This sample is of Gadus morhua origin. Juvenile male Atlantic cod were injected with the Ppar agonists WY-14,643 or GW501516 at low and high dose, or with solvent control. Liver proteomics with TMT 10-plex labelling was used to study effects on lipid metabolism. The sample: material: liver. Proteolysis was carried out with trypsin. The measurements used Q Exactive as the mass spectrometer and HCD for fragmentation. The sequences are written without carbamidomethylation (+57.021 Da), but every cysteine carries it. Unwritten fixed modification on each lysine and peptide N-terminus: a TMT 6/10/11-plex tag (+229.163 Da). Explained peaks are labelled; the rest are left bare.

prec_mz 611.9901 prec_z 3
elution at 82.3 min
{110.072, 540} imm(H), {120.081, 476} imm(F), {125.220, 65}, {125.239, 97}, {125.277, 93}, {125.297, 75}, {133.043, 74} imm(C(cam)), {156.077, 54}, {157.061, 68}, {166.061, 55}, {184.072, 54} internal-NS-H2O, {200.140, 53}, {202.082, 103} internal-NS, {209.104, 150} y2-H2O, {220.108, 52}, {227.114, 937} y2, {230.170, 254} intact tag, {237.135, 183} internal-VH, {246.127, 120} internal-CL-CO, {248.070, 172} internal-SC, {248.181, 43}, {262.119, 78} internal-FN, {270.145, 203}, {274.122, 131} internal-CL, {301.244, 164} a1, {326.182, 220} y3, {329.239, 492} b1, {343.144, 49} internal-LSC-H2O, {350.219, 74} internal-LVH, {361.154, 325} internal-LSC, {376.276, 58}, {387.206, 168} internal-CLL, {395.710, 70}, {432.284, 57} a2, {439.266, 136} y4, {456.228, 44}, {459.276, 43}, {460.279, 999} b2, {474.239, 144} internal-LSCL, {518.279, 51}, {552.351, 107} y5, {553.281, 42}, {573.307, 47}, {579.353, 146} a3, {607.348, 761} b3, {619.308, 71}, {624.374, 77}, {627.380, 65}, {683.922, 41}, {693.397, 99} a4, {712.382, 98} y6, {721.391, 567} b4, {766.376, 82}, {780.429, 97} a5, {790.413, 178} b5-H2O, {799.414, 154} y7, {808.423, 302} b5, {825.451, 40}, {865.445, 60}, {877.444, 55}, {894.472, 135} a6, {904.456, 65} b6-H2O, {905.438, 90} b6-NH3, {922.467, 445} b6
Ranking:
- VMFNSNLSCLLVHA | 99%
Explained intensity: 85% | Bond coverage: 12 of 13 | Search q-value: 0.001 | From protein: Histamine N-methyltransferase (HNMT, A0A8C4YUW5) | Location: 278-291 | Organism: Gadus morhua | Measured neutral mass: 1832.948 Da